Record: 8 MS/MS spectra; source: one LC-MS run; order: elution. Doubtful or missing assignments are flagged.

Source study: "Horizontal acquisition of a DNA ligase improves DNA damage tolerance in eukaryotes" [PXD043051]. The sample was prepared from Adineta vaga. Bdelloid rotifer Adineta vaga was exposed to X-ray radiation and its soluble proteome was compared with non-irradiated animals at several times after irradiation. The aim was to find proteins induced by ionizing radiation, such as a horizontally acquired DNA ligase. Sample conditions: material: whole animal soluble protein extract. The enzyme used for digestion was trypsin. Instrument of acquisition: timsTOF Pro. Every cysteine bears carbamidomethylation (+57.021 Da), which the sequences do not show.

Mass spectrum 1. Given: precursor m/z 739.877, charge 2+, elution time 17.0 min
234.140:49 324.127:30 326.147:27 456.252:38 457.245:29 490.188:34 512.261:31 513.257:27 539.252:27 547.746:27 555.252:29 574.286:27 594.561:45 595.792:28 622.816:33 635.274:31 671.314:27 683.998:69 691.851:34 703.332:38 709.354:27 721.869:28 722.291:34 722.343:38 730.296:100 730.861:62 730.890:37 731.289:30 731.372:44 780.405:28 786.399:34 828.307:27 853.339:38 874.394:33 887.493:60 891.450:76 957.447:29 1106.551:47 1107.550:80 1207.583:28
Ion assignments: 891.45 -> y9; 1106.55 -> y11; 1207.58 -> y12; 786.40 -> y8-H2O; 595.79 -> y12-NH3²⁺; 456.25 -> b5-H2O; 730.86 -> parent-H2O²⁺; 731.37 -> parent-NH3²⁺
Leading candidate: SLATTNSGATNNISK
Chance of being right: 60%

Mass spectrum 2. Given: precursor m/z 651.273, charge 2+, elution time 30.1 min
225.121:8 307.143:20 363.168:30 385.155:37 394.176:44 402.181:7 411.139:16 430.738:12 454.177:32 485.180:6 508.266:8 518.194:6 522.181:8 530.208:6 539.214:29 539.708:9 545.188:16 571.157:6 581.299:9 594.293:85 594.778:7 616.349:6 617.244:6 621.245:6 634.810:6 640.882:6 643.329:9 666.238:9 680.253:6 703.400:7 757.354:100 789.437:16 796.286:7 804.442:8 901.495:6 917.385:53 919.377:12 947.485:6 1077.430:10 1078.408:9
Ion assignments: 307.14 -> y2; 394.18 -> y3; 594.29 -> y5; 757.35 -> y6; 917.39 -> y7; 1077.43 -> y8; 539.21 -> y8²⁺; 225.12 -> b2; 385.16 -> b3; 545.19 -> b4; 530.21 -> y8-H2O²⁺
Leading candidate: (pyro)-EICCYSISCK
Chance of being right: 75%

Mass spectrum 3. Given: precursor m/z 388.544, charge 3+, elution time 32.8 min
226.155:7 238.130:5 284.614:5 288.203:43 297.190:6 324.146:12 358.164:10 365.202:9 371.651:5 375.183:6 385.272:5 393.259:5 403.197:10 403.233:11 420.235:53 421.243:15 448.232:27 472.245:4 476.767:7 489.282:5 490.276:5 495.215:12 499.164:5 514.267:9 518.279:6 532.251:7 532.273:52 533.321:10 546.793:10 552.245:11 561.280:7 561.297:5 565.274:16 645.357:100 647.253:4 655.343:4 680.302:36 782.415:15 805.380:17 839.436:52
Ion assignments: 288.20 -> y2; 403.23 -> y3; 532.27 -> y4; 645.36 -> y5; 782.42 -> y6; 839.44 -> y7; 476.77 -> y8²⁺; 518.28 -> y9²⁺; 546.79 -> y10²⁺; 514.27 -> y4-H2O; 358.16 -> int. LED
Leading candidate: AGT(-h2o)LGHLEDLR
Chance of being right: 90%

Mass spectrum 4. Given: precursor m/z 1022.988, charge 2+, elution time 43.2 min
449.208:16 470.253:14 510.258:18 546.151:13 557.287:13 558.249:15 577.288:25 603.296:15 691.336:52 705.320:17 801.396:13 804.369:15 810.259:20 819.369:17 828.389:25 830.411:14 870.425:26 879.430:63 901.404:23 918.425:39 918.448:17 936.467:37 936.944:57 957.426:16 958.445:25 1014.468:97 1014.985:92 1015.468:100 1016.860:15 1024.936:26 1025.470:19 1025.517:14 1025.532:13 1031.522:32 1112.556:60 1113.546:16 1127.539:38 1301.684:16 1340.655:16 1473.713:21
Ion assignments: 577.29 -> y5; 691.34 -> y6; 828.39 -> y7; 957.43 -> y8; 1014.47 -> y9; 1127.54 -> y10; 1340.66 -> y12; 801.40 -> y14²⁺; 879.43 -> y16²⁺; 936.94 -> y17²⁺; 558.25 -> b6; 705.32 -> b7; 819.37 -> b8; 918.43 -> b9; 1031.52 -> b10; 870.43 -> y16-H2O²⁺; 901.40 -> b9-NH3; 1015.47 -> y9 isotope
Leading candidate: TAN(deam)GVNFNVIGEHNTETAR
Chance of being right: 98%

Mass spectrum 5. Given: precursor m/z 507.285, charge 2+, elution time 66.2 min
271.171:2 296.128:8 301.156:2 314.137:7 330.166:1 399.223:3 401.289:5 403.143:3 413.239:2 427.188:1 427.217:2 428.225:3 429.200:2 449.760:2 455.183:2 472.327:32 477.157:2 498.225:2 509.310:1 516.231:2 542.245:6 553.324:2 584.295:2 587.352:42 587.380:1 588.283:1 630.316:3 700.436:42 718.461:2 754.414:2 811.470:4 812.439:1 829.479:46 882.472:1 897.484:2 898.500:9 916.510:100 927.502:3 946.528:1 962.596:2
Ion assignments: 401.29 -> y3; 472.33 -> y4; 587.35 -> y5; 700.44 -> y6; 829.48 -> y7; 916.51 -> y8; 314.14 -> b3; 427.22 -> b4; 542.25 -> b5; 811.47 -> y7-H2O; 812.44 -> y7-NH3; 898.50 -> y8-H2O; 449.76 -> y8-H2O²⁺; 296.13 -> b3-H2O; 399.22 -> a4; 330.17 -> int. SEI; 413.24 -> int. IDAL; 429.20 -> int. EIDA
Leading candidate: PSEIDALLR
Chance of being right: 99%

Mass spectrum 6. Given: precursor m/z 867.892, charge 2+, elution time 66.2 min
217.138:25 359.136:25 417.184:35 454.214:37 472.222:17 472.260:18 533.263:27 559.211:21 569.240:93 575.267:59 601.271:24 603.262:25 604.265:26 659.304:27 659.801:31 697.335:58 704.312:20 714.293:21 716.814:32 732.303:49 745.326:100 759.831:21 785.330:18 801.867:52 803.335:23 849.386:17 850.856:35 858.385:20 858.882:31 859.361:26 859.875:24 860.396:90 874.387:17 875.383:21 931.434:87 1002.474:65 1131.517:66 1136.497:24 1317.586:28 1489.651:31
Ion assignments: 454.21 -> y3; 569.24 -> y4; 697.34 -> y5; 860.40 -> y6; 931.43 -> y7; 1002.47 -> y8; 1131.52 -> y9; 1317.59 -> y10; 659.30 -> y10²⁺; 716.81 -> y11²⁺; 1489.65 -> y12; 745.33 -> y12²⁺; 801.87 -> y13²⁺; 417.18 -> b4; 603.26 -> b5; 732.30 -> b6; 803.34 -> b7; 874.39 -> b8; 714.29 -> b6-H2O; 785.33 -> b7-H2O; 217.14 -> a2; 575.27 -> a5; 704.31 -> a6; 858.39 -> parent-H2O²⁺; 858.88 -> parent-NH3²⁺; 359.14 -> int. GN(deam)W; 472.22 -> int. LGN(deam)W; 604.27 -> b5 isotope; 659.80 -> y10²⁺ isotope; 875.38 -> b8 isotope
Leading candidate: MLGN(deam)WEAAYKDFCK selected as M+1
Chance of being right: 90%

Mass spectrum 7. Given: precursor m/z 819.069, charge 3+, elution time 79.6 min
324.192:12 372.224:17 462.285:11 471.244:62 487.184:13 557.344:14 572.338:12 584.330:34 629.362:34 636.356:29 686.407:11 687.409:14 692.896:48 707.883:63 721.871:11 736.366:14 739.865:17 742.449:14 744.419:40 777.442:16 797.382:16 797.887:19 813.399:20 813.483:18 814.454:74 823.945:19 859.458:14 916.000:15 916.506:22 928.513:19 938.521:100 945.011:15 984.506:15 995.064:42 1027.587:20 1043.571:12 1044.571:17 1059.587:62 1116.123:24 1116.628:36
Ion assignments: 739.87 -> y13²⁺; 797.38 -> y14²⁺; 487.18 -> b4; 797.89 -> y14²⁺ isotope
Leading candidate: NDQEFLLDPTVTNESFHFATK selected as M+2
Chance of being right: 60%

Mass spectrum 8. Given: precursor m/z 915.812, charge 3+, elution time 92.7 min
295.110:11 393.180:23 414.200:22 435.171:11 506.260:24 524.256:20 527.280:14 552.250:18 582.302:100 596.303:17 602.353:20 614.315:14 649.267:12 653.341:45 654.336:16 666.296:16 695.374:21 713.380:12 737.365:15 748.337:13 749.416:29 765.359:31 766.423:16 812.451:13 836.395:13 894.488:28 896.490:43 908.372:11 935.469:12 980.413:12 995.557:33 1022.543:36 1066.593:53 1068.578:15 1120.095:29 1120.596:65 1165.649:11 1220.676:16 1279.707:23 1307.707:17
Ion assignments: 1120.60 -> y20²⁺; 393.18 -> b4; 506.26 -> b5; 582.30 -> y10-H2O²⁺
Leading candidate: TGAYLPLAYETVVSVEN(deam)AYVLTDKK
Chance of being right: 40%
Other possibilities: TGAYLPLAYETVVSVENAYVLTDKK selected as M+1 - 15%